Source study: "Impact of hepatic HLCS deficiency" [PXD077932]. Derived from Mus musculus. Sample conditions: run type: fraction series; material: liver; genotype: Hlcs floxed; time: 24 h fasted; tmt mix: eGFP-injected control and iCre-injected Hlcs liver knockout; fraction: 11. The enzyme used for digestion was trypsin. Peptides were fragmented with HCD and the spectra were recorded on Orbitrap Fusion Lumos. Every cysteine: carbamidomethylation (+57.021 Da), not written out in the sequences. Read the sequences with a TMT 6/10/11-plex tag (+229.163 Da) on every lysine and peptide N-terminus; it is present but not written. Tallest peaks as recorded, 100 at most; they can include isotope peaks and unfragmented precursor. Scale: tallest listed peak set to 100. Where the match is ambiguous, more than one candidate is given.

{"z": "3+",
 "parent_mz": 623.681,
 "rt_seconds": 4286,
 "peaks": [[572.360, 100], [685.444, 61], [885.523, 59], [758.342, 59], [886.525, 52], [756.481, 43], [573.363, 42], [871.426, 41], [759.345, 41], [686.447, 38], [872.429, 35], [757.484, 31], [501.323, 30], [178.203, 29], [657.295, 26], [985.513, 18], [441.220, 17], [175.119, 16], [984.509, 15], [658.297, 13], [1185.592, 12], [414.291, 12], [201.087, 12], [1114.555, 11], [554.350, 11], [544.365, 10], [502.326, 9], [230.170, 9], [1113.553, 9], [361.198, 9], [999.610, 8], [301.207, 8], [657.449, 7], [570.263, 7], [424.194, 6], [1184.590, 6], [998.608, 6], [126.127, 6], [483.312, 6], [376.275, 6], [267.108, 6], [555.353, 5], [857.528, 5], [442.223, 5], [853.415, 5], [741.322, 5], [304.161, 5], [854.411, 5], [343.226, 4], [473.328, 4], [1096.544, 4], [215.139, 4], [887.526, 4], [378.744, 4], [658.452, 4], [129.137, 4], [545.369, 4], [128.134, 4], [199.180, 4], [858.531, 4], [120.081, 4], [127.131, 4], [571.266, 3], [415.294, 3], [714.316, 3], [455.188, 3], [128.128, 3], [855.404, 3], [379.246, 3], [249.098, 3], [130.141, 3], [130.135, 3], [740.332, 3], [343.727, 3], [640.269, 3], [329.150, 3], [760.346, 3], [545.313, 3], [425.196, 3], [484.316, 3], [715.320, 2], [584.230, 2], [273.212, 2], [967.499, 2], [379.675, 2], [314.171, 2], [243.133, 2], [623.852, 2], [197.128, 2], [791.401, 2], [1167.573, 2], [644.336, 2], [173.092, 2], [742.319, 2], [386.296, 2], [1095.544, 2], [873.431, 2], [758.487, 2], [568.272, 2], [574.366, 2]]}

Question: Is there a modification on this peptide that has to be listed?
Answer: No, none.

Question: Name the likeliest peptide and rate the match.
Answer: ALSAIAELLTSEHER [99%]

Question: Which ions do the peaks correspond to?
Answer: 126.127: reporter, 127.131: reporter, 128.128: reporter, 128.134: reporter, 129.137: reporter, 130.135: reporter, 130.141: reporter, 173.092: int AE-CO, 175.119: y1, 197.128: int LT-H2O, 201.087: int AE, 215.139: int LT, 230.170: whole tag, 243.133: int EL, 249.098: int EH-H2O, 267.108: int EH, 273.212: a1, 301.207: b1, 304.161: y2, 314.171: int IAE, 329.150: y5++, 379.675: y6++, 386.296: a2, 414.291: b2, 415.294: b2 iso1, 424.194: y3-NH3, 425.196: y3-NH3 iso1, 441.220: y3, 442.223: y3 iso1, 455.188: int TSEH, 473.328: a3, 483.312: b3-H2O, 484.316: b3-H2O iso1, 501.323: b3, 502.326: b3 iso1, 544.365: a4, 545.369: a4 iso1, 554.350: b4-H2O, 555.353: b4-H2O iso1, 570.263: y4, 571.266: y4 iso1, 572.360: b4, 573.363: b4 iso1, 574.366: b4 iso2, 640.269: y5-NH3, 657.295: y5, 657.449: a5, 658.297: y5 iso1, 658.452: a5 iso1, 685.444: b5, 686.447: b5 iso1, 740.332: y6-H2O, 741.322: y6-NH3, 742.319: y6-NH3 iso1, 756.481: b6, 757.484: b6 iso1, 758.342: y6, 758.487: b6 iso2, 759.345: y6 iso1, 760.346: y6 iso2, 853.415: y7-H2O, 854.411: y7-H2O iso1, 857.528: a7, 858.531: a7 iso1, 871.426: y7, 872.429: y7 iso1, 873.431: y7 iso2, 885.523: b7, 886.525: b7 iso1, 887.526: b7 iso2, 984.509: y8, 985.513: y8 iso1, 998.608: b8, 1095.544: y9-H2O, 1113.553: y9, 1114.555: y9 iso1, 1167.573: y10-NH3, 1184.590: y10

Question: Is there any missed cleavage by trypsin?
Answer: Count: 0.

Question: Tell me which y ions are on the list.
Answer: y1, y2, y3, y4, y5, y6, y7, y8, y9 and y10.

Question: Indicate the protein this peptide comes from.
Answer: Catenin delta-1 (Ctnnd1, P30999), residues 711 to 725; the same sequence is also encoded elsewhere (other genes: 1).

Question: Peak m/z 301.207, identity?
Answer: m/z 301.207 represents b1, namely the first residue (A), charge 1+.